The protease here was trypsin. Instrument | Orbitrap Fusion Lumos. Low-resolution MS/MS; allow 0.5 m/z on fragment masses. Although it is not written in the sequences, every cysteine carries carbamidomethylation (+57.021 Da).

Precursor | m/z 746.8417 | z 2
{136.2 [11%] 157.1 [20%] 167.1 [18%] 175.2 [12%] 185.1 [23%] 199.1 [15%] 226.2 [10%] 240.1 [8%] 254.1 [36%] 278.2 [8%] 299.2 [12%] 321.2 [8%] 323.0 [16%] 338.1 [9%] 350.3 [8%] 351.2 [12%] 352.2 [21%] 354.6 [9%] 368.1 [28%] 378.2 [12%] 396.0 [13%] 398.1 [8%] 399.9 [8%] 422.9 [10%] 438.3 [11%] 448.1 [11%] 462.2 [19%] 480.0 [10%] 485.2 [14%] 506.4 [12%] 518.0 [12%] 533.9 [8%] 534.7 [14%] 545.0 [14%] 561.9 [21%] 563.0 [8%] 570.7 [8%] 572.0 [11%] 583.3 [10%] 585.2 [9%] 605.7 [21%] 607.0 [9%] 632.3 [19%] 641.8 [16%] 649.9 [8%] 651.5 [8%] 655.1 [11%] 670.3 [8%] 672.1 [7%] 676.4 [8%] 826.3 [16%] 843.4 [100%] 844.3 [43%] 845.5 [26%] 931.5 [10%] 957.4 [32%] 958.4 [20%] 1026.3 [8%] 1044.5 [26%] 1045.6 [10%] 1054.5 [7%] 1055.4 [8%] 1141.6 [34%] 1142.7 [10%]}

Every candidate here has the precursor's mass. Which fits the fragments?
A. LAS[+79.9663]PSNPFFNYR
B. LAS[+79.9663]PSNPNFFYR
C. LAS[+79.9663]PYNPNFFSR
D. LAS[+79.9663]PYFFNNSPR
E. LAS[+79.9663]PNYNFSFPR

(B)
A count of matched b and y ions gives 10 for A, 12 for B, 7 for C, 7 for D and 8 for E.

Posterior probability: 0.99
Matched peaks: a2 or y1-H2O 157.1 | b2-H2O 167.1 | y1 175.2 | b2 185.1 | b3-H3PO4 254.1 | y2 338.1 | b4-H3PO4 351.2 | b3 352.2 | y3 485.2 | y4 632.3 | y6 843.4 | y6 iso1 844.3 | y7 957.4 | y7 iso1 958.4 | y8 1044.5 | y8 iso1 1045.6 | y9 1141.6 | y9 iso1 1142.7